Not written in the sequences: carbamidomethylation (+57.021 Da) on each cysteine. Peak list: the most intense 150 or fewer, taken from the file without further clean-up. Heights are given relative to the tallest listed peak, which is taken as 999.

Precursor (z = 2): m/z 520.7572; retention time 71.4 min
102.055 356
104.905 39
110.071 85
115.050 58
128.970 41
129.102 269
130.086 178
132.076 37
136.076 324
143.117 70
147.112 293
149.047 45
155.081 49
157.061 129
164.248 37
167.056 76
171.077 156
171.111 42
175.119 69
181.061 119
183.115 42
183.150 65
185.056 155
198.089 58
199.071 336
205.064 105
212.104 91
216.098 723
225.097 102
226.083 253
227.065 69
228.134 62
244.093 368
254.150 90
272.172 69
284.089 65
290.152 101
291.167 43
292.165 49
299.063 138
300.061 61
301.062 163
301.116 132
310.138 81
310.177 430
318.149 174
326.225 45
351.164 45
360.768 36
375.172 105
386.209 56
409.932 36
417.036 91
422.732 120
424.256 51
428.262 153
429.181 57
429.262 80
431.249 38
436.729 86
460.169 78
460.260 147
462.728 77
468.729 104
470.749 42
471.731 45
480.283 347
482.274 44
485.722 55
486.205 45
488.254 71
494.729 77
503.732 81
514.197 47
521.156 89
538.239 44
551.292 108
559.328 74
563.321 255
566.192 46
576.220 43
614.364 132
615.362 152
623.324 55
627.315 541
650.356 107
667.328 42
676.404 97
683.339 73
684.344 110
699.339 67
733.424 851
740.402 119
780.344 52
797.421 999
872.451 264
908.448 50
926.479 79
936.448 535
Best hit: NEGIM[+15.9949]GLYK [99%]
Modified residues: oxidation on M5
Chemical formula: C45H73N11O15S
Theoretical neutral mass: 1039.5008 Da
Precursor mass error: -0.9 ppm
Bonds covered: 7 of 8
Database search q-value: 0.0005
Protein match: Mitochondrial 2-oxodicarboxylate carrier 2 (ODC2, Q99297)
Protein positions: 166-174
Order not shown by the fragments: G6-L7
Fragment matches: {"102.06": "E immonium", "129.10": "y1-H2O", "130.09": "y1-NH3", "136.08": "Y immonium", "147.11": "y1", "216.10": "a2", "226.08": "b2-H2O", "227.07": "b2-NH3", "244.09": "b2", "284.09": "b3-NH3", "292.17": "y2-H2O", "301.12": "b3", "310.18": "y2", "318.15": "GIM[+15.9949] internal", "375.17": "GIM[+15.9949]G internal", "480.28": "y4", "563.32": "y5-CH4SO", "627.32": "y5", "676.40": "y6-CH4SO", "733.42": "y7-CH4SO", "740.40": "y6", "797.42": "y7", "908.45": "y8-H2O", "926.48": "y8"}

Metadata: The biological material was derived from Saccharomyces cerevisiae. Experimental condition: material: mitochondria. Proteolytic enzyme: trypsin. The data come from Orbitrap Exploris 480.